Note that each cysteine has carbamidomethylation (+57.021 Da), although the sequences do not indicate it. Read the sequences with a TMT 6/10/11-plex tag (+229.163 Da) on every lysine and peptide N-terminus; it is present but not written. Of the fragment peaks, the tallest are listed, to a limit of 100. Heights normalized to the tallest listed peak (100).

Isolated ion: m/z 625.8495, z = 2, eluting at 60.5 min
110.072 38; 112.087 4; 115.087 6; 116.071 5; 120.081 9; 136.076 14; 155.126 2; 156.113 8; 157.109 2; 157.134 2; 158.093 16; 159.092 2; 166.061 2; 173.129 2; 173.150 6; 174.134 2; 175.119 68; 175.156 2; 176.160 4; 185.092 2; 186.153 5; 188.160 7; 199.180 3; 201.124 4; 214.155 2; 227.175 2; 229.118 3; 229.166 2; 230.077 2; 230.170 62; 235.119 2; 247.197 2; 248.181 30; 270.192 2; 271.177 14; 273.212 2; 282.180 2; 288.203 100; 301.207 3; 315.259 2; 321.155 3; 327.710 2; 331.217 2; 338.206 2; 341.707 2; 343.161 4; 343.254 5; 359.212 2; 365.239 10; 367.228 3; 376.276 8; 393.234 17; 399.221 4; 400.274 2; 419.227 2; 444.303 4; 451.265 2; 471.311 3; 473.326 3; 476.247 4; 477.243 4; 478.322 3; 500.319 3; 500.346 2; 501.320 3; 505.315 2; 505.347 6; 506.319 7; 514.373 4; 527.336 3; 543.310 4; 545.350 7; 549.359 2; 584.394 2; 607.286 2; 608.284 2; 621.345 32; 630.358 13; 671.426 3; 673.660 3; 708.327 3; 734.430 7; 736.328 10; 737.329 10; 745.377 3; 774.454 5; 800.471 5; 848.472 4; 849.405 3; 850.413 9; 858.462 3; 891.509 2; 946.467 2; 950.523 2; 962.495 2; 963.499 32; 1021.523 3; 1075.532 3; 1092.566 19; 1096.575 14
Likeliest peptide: YIDLNDIR
Certainty: 0.99
Modifications: only the fixed ones
Elemental formula: C53[13C]4H92N13[15N]O17
Share of listed intensity explained: 55%
Cleavages seen: 7 of 7
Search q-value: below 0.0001
Protein: Low amplitude and bright protein LabA (labA, Q31LZ8)
Position in protein: 158-165
Protein's organism: Synechococcus elongatus
Observed mass: 1249.684 Da
Explained peaks: 112.087: immonium R-17 | 136.076: immonium Y | 157.109: y1-18 | 158.093: y1-17 | 175.119: y1 | 201.124: int(ID-28) | 229.118: int(ID) | 230.077: int(ND) | 230.170: tag ion | 270.192: y2-18 | 271.177: y2-17 | 288.203: y2 | 343.161: int(DLN) | 365.239: a1 | 393.234: b1 | 478.322: a2 | 506.319: b2 | 621.345: b3 | 630.358: y5 | 734.430: b4 | 745.377: y6 | 848.472: b5 | 858.462: y7 | 946.467: b6-17 | 963.499: b6

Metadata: Sample organism: Synechococcus elongatus PCC 7942 = FACHB-805. Experimental condition: strain: PCC 7942; method: TMT labelling, nanoLC-MS/MS Q Exactive HF-X, HCD DDA; mixed conditions: uninduced, 2 h induced, 4 h induced degron system (3 replicates each). Peptides were generated by digestion with trypsin.